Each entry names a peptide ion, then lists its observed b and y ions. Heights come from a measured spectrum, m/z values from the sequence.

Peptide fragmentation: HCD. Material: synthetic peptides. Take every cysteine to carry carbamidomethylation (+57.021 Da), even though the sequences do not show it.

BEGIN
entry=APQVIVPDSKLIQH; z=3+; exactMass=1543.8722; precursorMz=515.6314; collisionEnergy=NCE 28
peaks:
156.077 ... 34 [y1],
169.097 ... 22 [b2],
255.655 ... 1 [y4++],
284.135 ... 5 [y2],
297.156 ... 13 [b3],
319.703 ... 3 [y5++],
363.219 ... 82 [y6++],
396.224 ... 20 [b4],
397.219 ... 10 [y3],
420.732 ... 1 [y7++],
469.259 ... 100 [y8++],
509.308 ... 16 [b5],
510.303 ... 24 [y4],
518.295 ... 1 [b10++],
518.793 ... 32 [y9++],
574.837 ... 1 [b11++],
575.335 ... 17 [y10++],
608.377 ... 14 [b6],
624.869 ... 27 [y11++],
638.398 ... 2 [y5],
688.898 ... 17 [y12++],
695.409 ... 1 [b13++],
725.430 ... 5 [y6],
737.425 ... 3 [y13++],
820.456 ... 3 [b8],
840.457 ... 3 [y7],
907.488 ... 1 [b9],
937.510 ... 31 [y8],
1036.579 ... 5 [y9],
1149.663 ... 3 [y10]
END

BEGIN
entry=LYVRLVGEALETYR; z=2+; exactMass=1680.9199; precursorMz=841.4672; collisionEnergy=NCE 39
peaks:
175.119 ... 100 [y1],
277.155 ... 68 [b2],
338.182 ... 16 [y2],
439.230 ... 43 [y3],
501.293 ... 13 [b9++],
532.324 ... 32 [b4],
744.477 ... 16 [b6],
752.394 ... 37 [y6],
930.541 ... 58 [b8],
938.458 ... 85 [y8],
1001.578 ... 62 [b9],
1037.526 ... 67 [y9],
1114.662 ... 24 [b10],
1150.610 ... 54 [y10],
1243.704 ... 42 [b11]
END

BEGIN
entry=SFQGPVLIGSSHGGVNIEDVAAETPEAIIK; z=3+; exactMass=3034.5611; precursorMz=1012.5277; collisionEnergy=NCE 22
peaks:
147.113 ... 10 [y1],
235.108 ... 17 [b2],
260.197 ... 21 [y2],
363.166 ... 21 [b3],
373.281 ... 5 [y3],
420.188 ... 21 [b4],
444.318 ... 3 [y4],
616.309 ... 10 [b6],
670.413 ... 45 [y6],
693.362 ... 2 [y13++],
712.370 ... 9 [b15++],
729.393 ... 15 [b7],
749.904 ... 2 [y14++],
769.392 ... 13 [b16++],
771.461 ... 45 [y7],
806.925 ... 3 [y15++],
825.934 ... 28 [b17++],
842.477 ... 25 [b8],
890.455 ... 31 [b18++],
899.499 ... 4 [b9],
900.504 ... 68 [y8],
913.481 ... 1 [y18++],
947.968 ... 43 [b19++],
971.541 ... 89 [y9],
982.010 ... 3 [y19++],
997.503 ... 86 [b20++],
1025.526 ... 8 [y20++],
1033.021 ... 76 [b21++],
1042.578 ... 100 [y10],
1068.540 ... 40 [b22++],
1069.042 ... 49 [y21++],
1097.553 ... 77 [y22++],
1133.061 ... 32 [b23++],
1141.646 ... 17 [y11],
1154.095 ... 40 [y23++],
1183.585 ... 22 [b24++],
1210.621 ... 27 [b12],
1210.637 ... 27 [y24++],
1256.673 ... 22 [y12],
1260.171 ... 3 [y25++],
1296.632 ... 3 [b26++],
1308.698 ... 42 [y26++],
1332.151 ... 7 [b27++],
1337.208 ... 76 [y27++],
1385.716 ... 20 [y13],
1388.693 ... 12 [b28++],
1401.238 ... 10 [y28++],
1445.235 ... 5 [b29++],
1498.800 ... 3 [y14],
1537.776 ... 2 [b16],
1612.843 ... 3 [y15],
1650.860 ... 3 [b17]
END

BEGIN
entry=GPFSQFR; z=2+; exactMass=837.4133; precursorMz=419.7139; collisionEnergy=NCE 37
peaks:
155.081 ... 59 [b2],
175.119 ... 33 [y1],
302.150 ... 2 [b3],
322.187 ... 12 [y2],
391.203 ... 3 [y6++],
450.246 ... 14 [y3],
537.278 ... 95 [y4],
684.346 ... 100 [y5],
781.399 ... 2 [y6]
END

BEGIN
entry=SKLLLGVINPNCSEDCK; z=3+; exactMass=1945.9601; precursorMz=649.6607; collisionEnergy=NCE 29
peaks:
147.113 ... 19 [y1],
216.134 ... 10 [b2],
307.143 ... 32 [y2],
329.218 ... 4 [b3],
356.242 ... 5 [b7++],
399.641 ... 4 [y6++],
422.170 ... 9 [y3],
442.302 ... 13 [b4],
505.189 ... 100 [y8++],
551.213 ... 7 [y4],
555.386 ... 16 [b5],
562.211 ... 9 [y9++],
612.408 ... 12 [b6],
638.245 ... 20 [y5],
711.476 ... 66 [b7],
798.276 ... 36 [y6],
824.560 ... 23 [b8],
912.319 ... 18 [y7],
938.603 ... 26 [b9],
1009.371 ... 71 [y8],
1123.414 ... 20 [y9]
END

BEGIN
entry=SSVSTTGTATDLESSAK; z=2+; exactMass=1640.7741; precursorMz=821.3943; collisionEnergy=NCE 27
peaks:
147.113 ... 10 [y1],
175.071 ... 11 [b2],
218.150 ... 4 [y2],
274.140 ... 22 [b3],
305.182 ... 5 [y3],
361.172 ... 23 [b4],
392.214 ... 24 [y4],
462.219 ... 5 [b5],
521.257 ... 12 [y5],
634.341 ... 14 [y6],
641.312 ... 7 [y13++],
684.828 ... 7 [y14++],
721.336 ... 7 [b8],
734.362 ... 5 [y15++],
749.368 ... 16 [y7],
850.415 ... 44 [y8],
921.452 ... 45 [y9],
1022.500 ... 35 [y10],
1079.521 ... 100 [y11],
1180.569 ... 69 [y12],
1281.617 ... 33 [y13],
1368.649 ... 49 [y14]
END

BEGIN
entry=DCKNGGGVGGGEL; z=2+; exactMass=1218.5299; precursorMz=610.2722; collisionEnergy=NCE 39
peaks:
132.102 ... 100 [y1],
261.145 ... 11 [y2],
276.065 ... 50 [b2],
318.166 ... 6 [y3],
345.137 ... 2 [b7++],
375.187 ... 5 [y4],
394.671 ... 4 [b8++],
404.160 ... 8 [b3],
423.182 ... 7 [b9++],
432.209 ... 11 [y5],
518.203 ... 27 [b4],
531.277 ... 3 [y6],
575.224 ... 14 [b5],
632.246 ... 10 [b6],
645.320 ... 6 [y8],
689.267 ... 26 [b7],
788.336 ... 13 [b8],
845.357 ... 5 [b9],
944.480 ... 11 [y11],
959.400 ... 10 [b11],
1088.443 ... 5 [b12]
END

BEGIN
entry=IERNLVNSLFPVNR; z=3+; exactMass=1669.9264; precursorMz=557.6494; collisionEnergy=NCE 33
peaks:
175.119 ... 6 [y1],
243.145 ... 21 [y4++],
257.143 ... 1 [b4++],
289.162 ... 4 [y2],
313.685 ... 3 [b5++],
316.679 ... 7 [y5++],
363.219 ... 1 [b6++],
388.230 ... 8 [y3],
399.235 ... 1 [b3],
420.240 ... 4 [b7++],
463.756 ... 6 [b8++],
485.283 ... 100 [y4],
513.278 ... 6 [b4],
520.298 ... 1 [b9++],
626.362 ... 18 [b5],
632.352 ... 62 [y5],
714.907 ... 2 [y12++],
725.430 ... 17 [b6],
745.436 ... 9 [y6],
779.428 ... 2 [y13++],
832.468 ... 7 [y7],
839.473 ... 7 [b7],
926.505 ... 16 [b8],
946.510 ... 12 [y8],
1039.589 ... 11 [b9],
1158.663 ... 2 [y10],
1186.658 ... 3 [b10]
END

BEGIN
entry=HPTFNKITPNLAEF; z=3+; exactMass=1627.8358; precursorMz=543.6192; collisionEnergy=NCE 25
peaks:
166.086 ... 100 [y1],
235.119 ... 14 [b2],
295.129 ... 7 [y2],
470.256 ... 4 [b8++],
575.804 ... 23 [b10++],
632.346 ... 25 [b11++],
667.864 ... 24 [b12++],
690.346 ... 4 [y6],
732.386 ... 35 [b13++],
904.477 ... 4 [y8]
END

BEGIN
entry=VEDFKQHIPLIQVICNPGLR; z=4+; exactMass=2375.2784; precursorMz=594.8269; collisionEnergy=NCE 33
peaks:
175.119 ... 9 [y1],
221.642 ... 9 [y4++],
229.118 ... 16 [b2],
288.203 ... 1 [y2],
344.145 ... 8 [b3],
345.224 ... 6 [y3],
358.679 ... 4 [y6++],
415.221 ... 3 [y7++],
440.915 ... 1 [b11+++],
442.277 ... 59 [y4],
442.717 ... 6 [b7++],
483.601 ... 1 [b12+++],
491.214 ... 1 [b4],
499.259 ... 5 [b8++],
547.785 ... 5 [b9++],
556.320 ... 31 [y5],
604.327 ... 29 [b10++],
660.869 ... 25 [b11++],
716.351 ... 100 [y6],
724.898 ... 39 [b12++],
774.433 ... 18 [b13++],
829.435 ... 28 [y7],
884.426 ... 7 [b7],
928.503 ... 11 [y8],
997.510 ... 22 [b8],
1056.562 ... 2 [y9],
1207.647 ... 4 [b10],
1320.731 ... 4 [b11],
1448.790 ... 1 [b12]
END

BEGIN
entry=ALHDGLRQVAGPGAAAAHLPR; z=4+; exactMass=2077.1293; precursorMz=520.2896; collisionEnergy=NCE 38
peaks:
175.119 ... 58 [y1],
185.128 ... 14 [b2],
219.111 ... 7 [b4++],
255.145 ... 30 [b7+++],
261.661 ... 87 [y4++],
272.172 ... 77 [y2],
297.180 ... 25 [y5++],
322.187 ... 41 [b3],
332.698 ... 20 [y6++],
368.217 ... 15 [y7++],
385.256 ... 83 [y3],
432.246 ... 16 [y9++],
437.214 ... 6 [b4],
446.243 ... 20 [b8++],
480.772 ... 20 [y10++],
495.778 ... 16 [b9++],
509.283 ... 12 [y11++],
522.315 ... 100 [y4],
531.296 ... 15 [b10++],
559.807 ... 35 [b11++],
586.324 ... 17 [y18+++],
593.352 ... 73 [y5],
607.320 ... 8 [b6],
632.010 ... 23 [y19+++],
636.844 ... 71 [b13++],
658.365 ... 20 [y14++],
664.389 ... 68 [y6],
672.363 ... 43 [b14++],
707.881 ... 26 [b15++],
735.426 ... 43 [y7],
736.416 ... 16 [y15++],
743.400 ... 7 [b16++],
806.463 ... 15 [y8],
821.468 ... 18 [y17++],
863.485 ... 22 [y9],
878.982 ... 13 [y18++],
960.537 ... 12 [y10],
990.548 ... 7 [b9],
1017.559 ... 9 [y11],
1061.585 ... 6 [b10],
1118.607 ... 9 [b11]
END

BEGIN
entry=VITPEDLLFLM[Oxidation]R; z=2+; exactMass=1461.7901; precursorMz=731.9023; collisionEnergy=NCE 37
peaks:
175.119 ... 19 [y1],
213.160 ... 100 [b2],
314.207 ... 15 [b3],
322.154 ... 7 [y2],
411.260 ... 1 [b4],
435.238 ... 14 [y3],
540.303 ... 9 [b5],
575.302 ... 15 [y9++],
582.307 ... 35 [y4],
625.826 ... 2 [y10++],
695.391 ... 28 [y5],
808.475 ... 16 [y6],
923.502 ... 24 [y7],
1052.544 ... 18 [y8],
1149.597 ... 20 [y9],
1250.645 ... 5 [y10]
END

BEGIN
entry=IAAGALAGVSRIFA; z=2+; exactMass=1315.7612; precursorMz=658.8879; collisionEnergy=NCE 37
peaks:
185.128 ... 55 [b2],
237.123 ... 13 [y2],
256.166 ... 9 [b3],
313.187 ... 32 [b4],
384.224 ... 29 [b5],
497.308 ... 3 [b6],
506.309 ... 4 [y4],
593.341 ... 20 [y5],
692.409 ... 10 [y6],
749.430 ... 91 [y7],
820.468 ... 100 [y8],
933.552 ... 57 [y9],
967.568 ... 8 [b11],
1004.589 ... 12 [y10],
1061.610 ... 40 [y11],
1132.647 ... 36 [y12],
1203.684 ... 16 [y13]
END